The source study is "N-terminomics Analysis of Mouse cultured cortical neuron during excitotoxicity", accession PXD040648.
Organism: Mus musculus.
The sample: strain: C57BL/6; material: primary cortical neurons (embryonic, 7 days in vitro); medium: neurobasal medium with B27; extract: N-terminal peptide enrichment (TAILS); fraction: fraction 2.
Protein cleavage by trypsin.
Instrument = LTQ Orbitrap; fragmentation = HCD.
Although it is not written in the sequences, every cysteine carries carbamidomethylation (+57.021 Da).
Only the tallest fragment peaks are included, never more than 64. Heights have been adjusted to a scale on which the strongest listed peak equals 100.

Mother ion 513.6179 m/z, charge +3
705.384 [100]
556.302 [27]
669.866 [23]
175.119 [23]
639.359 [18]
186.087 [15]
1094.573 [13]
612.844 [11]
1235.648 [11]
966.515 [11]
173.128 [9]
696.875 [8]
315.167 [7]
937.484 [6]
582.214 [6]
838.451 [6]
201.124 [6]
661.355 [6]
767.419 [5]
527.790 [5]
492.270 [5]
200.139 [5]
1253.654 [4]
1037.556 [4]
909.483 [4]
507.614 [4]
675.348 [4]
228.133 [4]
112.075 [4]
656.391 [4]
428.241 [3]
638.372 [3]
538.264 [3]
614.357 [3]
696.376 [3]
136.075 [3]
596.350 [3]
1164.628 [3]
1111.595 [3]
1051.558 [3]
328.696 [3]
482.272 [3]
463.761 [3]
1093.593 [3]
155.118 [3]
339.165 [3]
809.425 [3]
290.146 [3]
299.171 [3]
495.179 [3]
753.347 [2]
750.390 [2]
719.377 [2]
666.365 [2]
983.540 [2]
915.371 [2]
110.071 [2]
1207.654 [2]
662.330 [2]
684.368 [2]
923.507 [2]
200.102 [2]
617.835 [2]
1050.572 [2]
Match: [Dimethyl]-TANLGAGAAQPLRDR
Posterior probability: 0.90
Mods: dimethylation on the N-terminus | Elemental formula: C64H111N23O21 | Matched intensity: 81% | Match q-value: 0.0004 | Protein: Apolipoprotein E (Apoe, P08226) | Location: 202-216 | Taxon: Mus musculus | Neutral mass: 1537.832 Da | Order taken from the database: A9-Q10, P11-L12
Identified fragments:
* 175.119 = y1
* 290.146 = y2
* 656.391 = y5
* 328.696 = y5 2+
* 428.241 = y7 2+
* 463.761 = y8 2+
* 983.540 = y9
* 492.270 = y9 2+
* 527.790 = y10 2+
* 1111.595 = y11
* 612.844 = y12 2+
* 669.866 = y13 2+
* 705.384 = y14 2+
* 201.124 = b2
* 315.167 = b3
* 556.302 = b6
* 684.368 = b8
* 1093.593 = b12
* 638.372 = y5-H2O
* 639.359 = y5-NH3
* 767.419 = y6-NH3
* 838.451 = y7-NH3
* 909.483 = y8-NH3
* 966.515 = y9-NH3
* 1037.556 = y10-NH3
* 1094.573 = y11-NH3
* 1207.654 = y12-NH3
* 661.355 = y13-NH3 2+
* 696.376 = y14-H2O 2+
* 696.875 = y14-NH3 2+
* 666.365 = b8-H2O
* 173.128 = a2
* 507.614 = parent-H2O 3+
* 186.087 = internal AN
* 200.102 = internal AQ
* 200.139 = internal NL-CO
* 228.133 = internal NL
* 299.171 = internal ANL
* 482.272 = internal PLRD